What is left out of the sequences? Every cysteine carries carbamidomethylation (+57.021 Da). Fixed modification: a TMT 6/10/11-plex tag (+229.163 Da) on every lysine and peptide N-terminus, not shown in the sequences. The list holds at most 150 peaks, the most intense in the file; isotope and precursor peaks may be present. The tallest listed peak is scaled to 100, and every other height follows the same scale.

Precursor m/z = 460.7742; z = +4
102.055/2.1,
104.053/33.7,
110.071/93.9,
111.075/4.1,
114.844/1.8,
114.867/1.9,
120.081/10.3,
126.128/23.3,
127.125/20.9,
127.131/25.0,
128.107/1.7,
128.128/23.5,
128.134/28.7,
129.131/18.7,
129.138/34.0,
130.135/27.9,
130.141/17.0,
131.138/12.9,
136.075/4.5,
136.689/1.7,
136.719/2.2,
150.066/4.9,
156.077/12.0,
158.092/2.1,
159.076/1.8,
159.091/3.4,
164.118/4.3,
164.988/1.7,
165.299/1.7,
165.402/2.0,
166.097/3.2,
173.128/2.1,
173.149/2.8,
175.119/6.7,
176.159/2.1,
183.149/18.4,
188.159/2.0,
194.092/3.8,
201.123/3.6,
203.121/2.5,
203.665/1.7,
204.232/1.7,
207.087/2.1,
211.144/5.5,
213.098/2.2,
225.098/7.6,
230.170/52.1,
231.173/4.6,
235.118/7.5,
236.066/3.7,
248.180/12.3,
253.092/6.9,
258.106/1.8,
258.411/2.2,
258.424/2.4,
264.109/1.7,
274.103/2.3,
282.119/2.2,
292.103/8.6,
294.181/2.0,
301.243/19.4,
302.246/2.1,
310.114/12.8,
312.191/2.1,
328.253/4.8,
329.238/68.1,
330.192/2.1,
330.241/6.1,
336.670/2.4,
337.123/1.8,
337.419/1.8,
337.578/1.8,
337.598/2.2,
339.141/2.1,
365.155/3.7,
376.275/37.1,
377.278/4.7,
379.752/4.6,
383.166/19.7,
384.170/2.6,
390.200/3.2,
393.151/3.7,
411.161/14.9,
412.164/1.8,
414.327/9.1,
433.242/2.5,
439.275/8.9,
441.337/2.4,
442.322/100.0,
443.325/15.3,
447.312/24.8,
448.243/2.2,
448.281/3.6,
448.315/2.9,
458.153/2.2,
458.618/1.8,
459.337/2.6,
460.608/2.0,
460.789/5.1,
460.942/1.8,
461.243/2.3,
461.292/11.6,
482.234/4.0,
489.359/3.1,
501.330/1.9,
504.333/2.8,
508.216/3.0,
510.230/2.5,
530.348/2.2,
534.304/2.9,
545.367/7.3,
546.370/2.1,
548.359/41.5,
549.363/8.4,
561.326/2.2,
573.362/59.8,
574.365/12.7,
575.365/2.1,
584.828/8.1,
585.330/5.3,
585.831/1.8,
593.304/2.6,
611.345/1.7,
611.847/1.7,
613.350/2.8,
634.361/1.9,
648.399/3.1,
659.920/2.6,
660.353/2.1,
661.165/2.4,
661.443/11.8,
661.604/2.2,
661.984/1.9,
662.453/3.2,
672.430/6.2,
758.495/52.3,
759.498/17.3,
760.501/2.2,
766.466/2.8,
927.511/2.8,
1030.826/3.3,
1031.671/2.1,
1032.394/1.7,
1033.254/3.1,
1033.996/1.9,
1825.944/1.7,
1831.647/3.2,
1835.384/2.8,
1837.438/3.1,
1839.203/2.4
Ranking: {"VIMVTGDHPITAK": "confident"}
Elemental formula: C77[13C]8H144N18[15N]2O22S
Theoretical neutral mass: 1839.0694 Da
Mass error: -0.9 ppm
Backbone bonds with an ion: 11 of 12
Fragment matches: y1 376.275; y2 447.312; y3 548.359; y4 661.443; y5 758.495; y5^2 379.752; y6^2 448.281; y8^2 534.304; y9^2 584.828; y10^2 634.361; b1 329.238; b2 442.322; b3 573.362; b4 672.430; y3-H2O 530.348; y6-H2O^2 439.275; b7-H2O 927.511; a1 301.243; a2 414.327; a3 545.367; int TG 159.076; int VT-CO 173.128; int PI-CO 183.149; int VT 201.123; int PI 211.144; int DH-CO 225.098; int HP 235.118; int DH 253.092; int TGD 274.103; int PIT-H2O 294.181; int GDH 310.114; int PIT 312.191; int TGDH 411.161; immonium M 104.053; immonium H 110.071; tag ion 230.170; reporter 126.128; reporter 127.125; reporter 127.131; reporter 128.128; reporter 128.134; reporter 129.131; reporter 129.138; reporter 130.135; reporter 130.141; reporter 131.138; immonium H 13C 111.075; tag ion 13C 231.173; a1 13C 302.246; b1 13C 330.241; y1 13C 377.278; int TGDH 13C 412.164; b2 13C 443.325; y2 13C 448.315; a3 13C 546.370; y3 13C 549.363; b3 13C 574.365; b3 13C2 575.365; y9^2 13C 585.330; y9^2 13C2 585.831; y4 13C 662.453; y5 13C 759.498; y5 13C2 760.501

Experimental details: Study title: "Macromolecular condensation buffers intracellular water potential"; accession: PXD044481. The sample was taken from Mus musculus. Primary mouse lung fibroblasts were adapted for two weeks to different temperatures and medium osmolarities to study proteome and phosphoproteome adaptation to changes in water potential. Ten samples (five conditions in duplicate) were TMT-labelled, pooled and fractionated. Sample conditions: material: primary lung fibroblasts; tmt channels: control, hypoosmotic, hyperosmotic, low temperature, high temperature (duplicates) mixed in one run. Protein digestion was performed with trypsin. Fragmentation by HCD; spectra measured on Q Exactive.